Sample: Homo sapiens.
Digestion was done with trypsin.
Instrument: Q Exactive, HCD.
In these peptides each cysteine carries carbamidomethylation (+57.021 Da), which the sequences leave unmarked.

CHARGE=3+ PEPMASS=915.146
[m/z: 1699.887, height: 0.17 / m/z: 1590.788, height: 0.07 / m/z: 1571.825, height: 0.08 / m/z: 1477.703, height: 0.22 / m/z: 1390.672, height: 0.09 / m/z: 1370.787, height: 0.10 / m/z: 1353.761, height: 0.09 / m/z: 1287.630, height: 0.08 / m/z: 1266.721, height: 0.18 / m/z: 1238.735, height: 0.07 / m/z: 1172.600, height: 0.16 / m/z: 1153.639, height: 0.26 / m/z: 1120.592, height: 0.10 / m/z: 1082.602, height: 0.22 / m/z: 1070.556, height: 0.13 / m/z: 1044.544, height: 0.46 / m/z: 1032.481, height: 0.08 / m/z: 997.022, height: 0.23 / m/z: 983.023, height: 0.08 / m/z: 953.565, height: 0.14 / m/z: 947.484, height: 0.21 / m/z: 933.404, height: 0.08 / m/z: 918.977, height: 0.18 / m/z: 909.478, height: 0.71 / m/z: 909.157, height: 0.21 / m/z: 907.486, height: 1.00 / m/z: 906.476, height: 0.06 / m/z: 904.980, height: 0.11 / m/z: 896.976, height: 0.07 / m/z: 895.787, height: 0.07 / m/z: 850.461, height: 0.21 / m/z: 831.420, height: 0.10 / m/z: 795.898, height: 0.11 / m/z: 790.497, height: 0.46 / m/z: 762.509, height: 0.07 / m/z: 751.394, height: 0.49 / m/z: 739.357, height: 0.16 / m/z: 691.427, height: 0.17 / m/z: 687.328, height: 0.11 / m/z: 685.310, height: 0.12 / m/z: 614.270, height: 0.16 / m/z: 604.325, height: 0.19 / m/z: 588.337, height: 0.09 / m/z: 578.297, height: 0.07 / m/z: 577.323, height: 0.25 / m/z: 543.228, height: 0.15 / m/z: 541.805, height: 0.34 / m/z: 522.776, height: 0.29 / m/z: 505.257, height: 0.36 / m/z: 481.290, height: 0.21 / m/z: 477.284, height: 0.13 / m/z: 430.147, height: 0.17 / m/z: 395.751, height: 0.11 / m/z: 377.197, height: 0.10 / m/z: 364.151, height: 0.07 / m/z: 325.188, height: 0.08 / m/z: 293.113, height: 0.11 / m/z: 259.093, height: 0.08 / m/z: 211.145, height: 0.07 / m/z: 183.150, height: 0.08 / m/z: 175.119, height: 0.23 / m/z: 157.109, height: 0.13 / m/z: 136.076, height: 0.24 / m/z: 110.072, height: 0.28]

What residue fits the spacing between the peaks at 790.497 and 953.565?
The residue matching the gap of 163.068 is tyrosine (Y), residue mass 163.063.

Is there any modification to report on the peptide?
Yes - dioxidation on W14.

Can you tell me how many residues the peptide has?
25 amino acid residues.

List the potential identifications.
RPAGVPLVYEALSW[Dioxidation]QHGVFVGAAMR (90%)

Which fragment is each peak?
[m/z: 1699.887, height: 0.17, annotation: b(15)+ / m/z: 1590.788, height: 0.07, annotation: y(14)+ / m/z: 1571.825, height: 0.08, annotation: b(14)+ / m/z: 1477.703, height: 0.22, annotation: y(13)+ / m/z: 1390.672, height: 0.09, annotation: y(12)+ / m/z: 1370.787, height: 0.10, annotation: none / m/z: 1353.761, height: 0.09, annotation: b(13)+ / m/z: 1287.630, height: 0.08, annotation: none / m/z: 1266.721, height: 0.18, annotation: b(12)+ / m/z: 1238.735, height: 0.07, annotation: a(12)+ / m/z: 1172.600, height: 0.16, annotation: y(11)+ / m/z: 1153.639, height: 0.26, annotation: b(11)+ / m/z: 1120.592, height: 0.10, annotation: none / m/z: 1082.602, height: 0.22, annotation: b(10)+ / m/z: 1070.556, height: 0.13, annotation: b(19)++ / m/z: 1044.544, height: 0.46, annotation: y(10)+ / m/z: 1032.481, height: 0.08, annotation: none / m/z: 997.022, height: 0.23, annotation: b(18)++ / m/z: 983.023, height: 0.08, annotation: none / m/z: 953.565, height: 0.14, annotation: b(9)+ / m/z: 947.484, height: 0.21, annotation: b(17)++ / m/z: 933.404, height: 0.08, annotation: none / m/z: 918.977, height: 0.18, annotation: b(16)++ / m/z: 909.478, height: 0.71, annotation: precursor-NH3+++ / m/z: 909.157, height: 0.21, annotation: none / m/z: 907.486, height: 1.00, annotation: y(9)+ / m/z: 906.476, height: 0.06, annotation: none / m/z: 904.980, height: 0.11, annotation: none / m/z: 896.976, height: 0.07, annotation: none / m/z: 895.787, height: 0.07, annotation: none / m/z: 850.461, height: 0.21, annotation: y(8)+ / m/z: 831.420, height: 0.10, annotation: y(15)++ / m/z: 795.898, height: 0.11, annotation: y(14)++ / m/z: 790.497, height: 0.46, annotation: b(8)+ / m/z: 762.509, height: 0.07, annotation: none / m/z: 751.394, height: 0.49, annotation: y(7)+ / m/z: 739.357, height: 0.16, annotation: y(13)++ / m/z: 691.427, height: 0.17, annotation: b(7)+ / m/z: 687.328, height: 0.11, annotation: y(12)-NH3++ / m/z: 685.310, height: 0.12, annotation: none / m/z: 614.270, height: 0.16, annotation: none / m/z: 604.325, height: 0.19, annotation: y(6)+ / m/z: 588.337, height: 0.09, annotation: none / m/z: 578.297, height: 0.07, annotation: y(11)-NH3++ / m/z: 577.323, height: 0.25, annotation: b(11)++ / m/z: 543.228, height: 0.15, annotation: none / m/z: 541.805, height: 0.34, annotation: b(10)++ / m/z: 522.776, height: 0.29, annotation: y(10)++ / m/z: 505.257, height: 0.36, annotation: y(5)+ / m/z: 481.290, height: 0.21, annotation: b(5)+ / m/z: 477.284, height: 0.13, annotation: b(9)++ / m/z: 430.147, height: 0.17, annotation: none / m/z: 395.751, height: 0.11, annotation: b(8)++ / m/z: 377.197, height: 0.10, annotation: y(3)+ / m/z: 364.151, height: 0.07, annotation: internal YEA / m/z: 325.188, height: 0.08, annotation: internal PAGV / m/z: 293.113, height: 0.11, annotation: internal YE / m/z: 259.093, height: 0.08, annotation: none / m/z: 211.145, height: 0.07, annotation: internal PL / m/z: 183.150, height: 0.08, annotation: internal PL-CO / m/z: 175.119, height: 0.23, annotation: y(1)+ / m/z: 157.109, height: 0.13, annotation: y(1)-H2O+ / m/z: 136.076, height: 0.24, annotation: immonium Y / m/z: 110.072, height: 0.28, annotation: immonium H]

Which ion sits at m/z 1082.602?
Peak at m/z 1082.602, assigned b(10)+: the first 10 residues (RPAGVPLVYE), charge 1+.

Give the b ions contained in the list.
b5, b7, b8, b9, b10, b11, b12, b13, b14, b15, b16, b17, b18 and b19.

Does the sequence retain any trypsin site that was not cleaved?
It has none.

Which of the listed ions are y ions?
y1, y3, y5, y6, y7, y8, y9, y10, y11, y12, y13, y14 and y15.